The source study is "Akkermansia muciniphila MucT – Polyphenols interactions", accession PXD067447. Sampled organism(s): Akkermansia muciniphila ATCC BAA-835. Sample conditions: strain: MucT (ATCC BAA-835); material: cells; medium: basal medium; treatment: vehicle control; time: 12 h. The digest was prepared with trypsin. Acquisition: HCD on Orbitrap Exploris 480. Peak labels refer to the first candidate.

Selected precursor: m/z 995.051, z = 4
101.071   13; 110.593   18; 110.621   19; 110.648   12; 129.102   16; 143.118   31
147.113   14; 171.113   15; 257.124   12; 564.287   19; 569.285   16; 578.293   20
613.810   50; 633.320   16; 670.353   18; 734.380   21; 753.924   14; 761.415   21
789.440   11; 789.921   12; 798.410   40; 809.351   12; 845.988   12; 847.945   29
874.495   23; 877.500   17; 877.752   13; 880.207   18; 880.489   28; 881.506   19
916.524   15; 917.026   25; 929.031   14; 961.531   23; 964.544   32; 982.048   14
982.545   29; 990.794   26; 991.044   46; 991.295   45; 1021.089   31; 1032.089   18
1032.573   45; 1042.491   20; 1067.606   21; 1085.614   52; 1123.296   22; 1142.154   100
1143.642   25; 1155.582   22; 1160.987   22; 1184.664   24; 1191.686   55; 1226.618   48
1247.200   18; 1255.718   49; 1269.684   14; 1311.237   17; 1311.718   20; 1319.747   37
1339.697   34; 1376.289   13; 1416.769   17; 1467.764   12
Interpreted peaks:
101.07,Q immonium
129.10,y1-H2O
143.12,a2
147.11,y1
171.11,b2
257.12,int QQ
569.29,b12-H2O^2
578.29,b12^2
613.81,b13^2
633.32,y6
670.35,b14^2
734.38,b15^2
761.42,y7
798.41,b16^2
847.95,b17^2
874.50,y8
929.03,y17^2
961.53,y9
964.54,y18^2
982.55,b28^3
990.79,precursor-NH3^4
991.04,precursor-NH3^4+i
991.30,precursor-NH3^4+2i
1021.09,y19^2
1032.57,y10
1042.49,b11
1085.61,y20^2
1142.15,y21^2
1155.58,b12
1191.69,y22^2
1226.62,b13
1247.20,y23-NH3^2
1255.72,y23^2
1269.68,y36^3
1311.24,y24-NH3^2
1319.75,y24^2
1339.70,b14
1376.29,y25^2
1416.77,b27^2
1467.76,b15
Sequence: AVDADVRNGGSLALQQVLELAVLRDDLIASLKNTEAAK
Estimated probability: 0.99
Intensity explained: 73% | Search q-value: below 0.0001 | Source protein: GreA/GreB family elongation factor (Amuc_0531, B2UNZ9)